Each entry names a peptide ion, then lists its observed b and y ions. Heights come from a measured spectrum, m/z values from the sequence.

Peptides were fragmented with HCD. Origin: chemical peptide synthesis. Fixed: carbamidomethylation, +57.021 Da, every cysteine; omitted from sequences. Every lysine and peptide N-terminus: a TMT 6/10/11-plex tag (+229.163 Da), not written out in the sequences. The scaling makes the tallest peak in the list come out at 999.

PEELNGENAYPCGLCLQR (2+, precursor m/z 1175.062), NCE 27
mz=1166.545 | int=999 | id=y9
mz=1003.481 | int=500 | id=y8
mz=1346.643 | int=333 | id=b10
mz=585.308 | int=166 | id=b3

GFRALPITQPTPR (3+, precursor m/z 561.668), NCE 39
mz=909.515 | int=999 | id=y8
mz=295.684 | int=782 | id=b3++
mz=699.378 | int=746 | id=y6
mz=470.272 | int=698 | id=y4
mz=607.366 | int=590 | id=b9++
mz=492.813 | int=481 | id=b7++
mz=175.119 | int=421 | id=y1
mz=387.745 | int=421 | id=b5++
mz=272.172 | int=409 | id=y2
mz=436.271 | int=397 | id=b6++
mz=543.337 | int=373 | id=b8++
mz=812.462 | int=265 | id=y7
mz=434.260 | int=241 | id=b2
mz=331.203 | int=217 | id=b4++
mz=547.322 | int=217 | id=y10++
mz=1093.636 | int=180 | id=y10
mz=1022.599 | int=144 | id=y9
mz=1085.667 | int=132 | id=b8
mz=590.361 | int=108 | id=b3
mz=774.482 | int=108 | id=b5
mz=984.619 | int=96 | id=b7
mz=1213.725 | int=96 | id=b9
mz=287.192 | int=84 | id=b1
mz=661.398 | int=72 | id=b4
mz=706.417 | int=72 | id=b11++
mz=373.219 | int=48 | id=y3
mz=235.640 | int=36 | id=y4++
mz=455.261 | int=36 | id=y8++
mz=655.893 | int=36 | id=b10++
mz=625.372 | int=24 | id=y11++
mz=871.535 | int=24 | id=b6

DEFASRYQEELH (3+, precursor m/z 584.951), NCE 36
mz=742.846 | int=999 | id=b10++
mz=156.077 | int=899 | id=y1
mz=799.388 | int=270 | id=b11++
mz=678.325 | int=230 | id=b9++
mz=269.161 | int=130 | id=y2
mz=474.240 | int=70 | id=b2
mz=345.197 | int=60 | id=b1
mz=613.804 | int=60 | id=b8++
mz=621.308 | int=60 | id=b3
mz=468.243 | int=50 | id=b6++
mz=692.345 | int=40 | id=b4
mz=398.203 | int=20 | id=y3
mz=549.775 | int=20 | id=b7++
mz=779.377 | int=20 | id=b5
mz=527.246 | int=10 | id=y4
mz=818.368 | int=10 | id=y6

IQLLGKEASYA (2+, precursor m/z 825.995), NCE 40
mz=471.313 | int=999 | id=b2
mz=343.254 | int=729 | id=b1
mz=584.397 | int=559 | id=b3
mz=620.905 | int=340 | id=b7++
mz=697.481 | int=340 | id=b4
mz=699.940 | int=230 | id=b9++
mz=1067.593 | int=220 | id=y8
mz=656.424 | int=190 | id=b8++
mz=754.502 | int=150 | id=b5
mz=897.488 | int=110 | id=y6
mz=1308.736 | int=100 | id=y10
mz=1180.677 | int=90 | id=y9
mz=781.471 | int=40 | id=b10++

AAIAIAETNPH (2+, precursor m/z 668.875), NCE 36
mz=253.130 | int=999 | id=y2
mz=156.077 | int=849 | id=y1
mz=556.366 | int=819 | id=b4
mz=669.450 | int=599 | id=b5
mz=485.328 | int=410 | id=b3
mz=740.487 | int=340 | id=b6
mz=869.529 | int=310 | id=b7
mz=372.244 | int=280 | id=b2
mz=301.207 | int=150 | id=b1
mz=970.577 | int=110 | id=b8
mz=1084.620 | int=110 | id=b9
mz=468.220 | int=40 | id=y4
mz=367.172 | int=30 | id=y3
mz=597.263 | int=20 | id=y5

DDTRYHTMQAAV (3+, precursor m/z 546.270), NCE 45
mz=460.224 | int=999 | id=b2
mz=509.251 | int=509 | id=b6++
mz=118.086 | int=380 | id=y1
mz=625.295 | int=350 | id=b8++
mz=559.775 | int=340 | id=b7++
mz=689.325 | int=290 | id=b9++
mz=345.197 | int=220 | id=b1
mz=189.123 | int=200 | id=y2
mz=359.190 | int=200 | id=b4++
mz=538.769 | int=110 | id=y9++
mz=589.293 | int=100 | id=y10++
mz=440.722 | int=70 | id=b5++
mz=561.272 | int=40 | id=b3
mz=717.373 | int=30 | id=b4
mz=724.843 | int=20 | id=b10++
mz=880.436 | int=10 | id=b5
mz=920.429 | int=10 | id=y8

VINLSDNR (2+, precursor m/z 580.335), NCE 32
mz=289.162 | int=999 | id=y2
mz=871.509 | int=709 | id=b6
mz=175.119 | int=260 | id=y1
mz=329.239 | int=180 | id=b1
mz=831.432 | int=160 | id=y7
mz=556.366 | int=140 | id=b3
mz=442.323 | int=100 | id=b2
mz=669.450 | int=100 | id=b4
mz=718.348 | int=70 | id=y6
mz=756.482 | int=70 | id=b5
mz=491.221 | int=30 | id=y4
mz=604.305 | int=20 | id=y5
mz=404.189 | int=10 | id=y3

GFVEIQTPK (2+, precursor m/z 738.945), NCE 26
mz=473.328 | int=999 | id=y2
mz=1004.561 | int=529 | id=b7
mz=662.371 | int=480 | id=b4
mz=702.435 | int=430 | id=y4
mz=775.455 | int=390 | id=b5
mz=574.376 | int=360 | id=y3
mz=903.514 | int=360 | id=b6
mz=815.519 | int=350 | id=y5
mz=533.328 | int=290 | id=b3
mz=944.561 | int=270 | id=y6
mz=434.260 | int=200 | id=b2
mz=287.192 | int=90 | id=b1
mz=376.276 | int=80 | id=y1
mz=1190.698 | int=60 | id=y8

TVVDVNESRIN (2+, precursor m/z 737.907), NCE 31
mz=831.432 | int=999 | id=y7
mz=644.382 | int=989 | id=b4
mz=489.278 | int=529 | id=y4
mz=986.536 | int=500 | id=b7
mz=615.338 | int=450 | id=b9++
mz=1045.527 | int=340 | id=y9
mz=1144.596 | int=320 | id=y10
mz=743.450 | int=280 | id=b5
mz=857.493 | int=280 | id=b6
mz=430.286 | int=260 | id=b2
mz=946.459 | int=250 | id=y8
mz=529.355 | int=220 | id=b3
mz=331.218 | int=210 | id=b1
mz=671.880 | int=180 | id=b10++
mz=732.363 | int=100 | id=y6
mz=1073.568 | int=50 | id=b8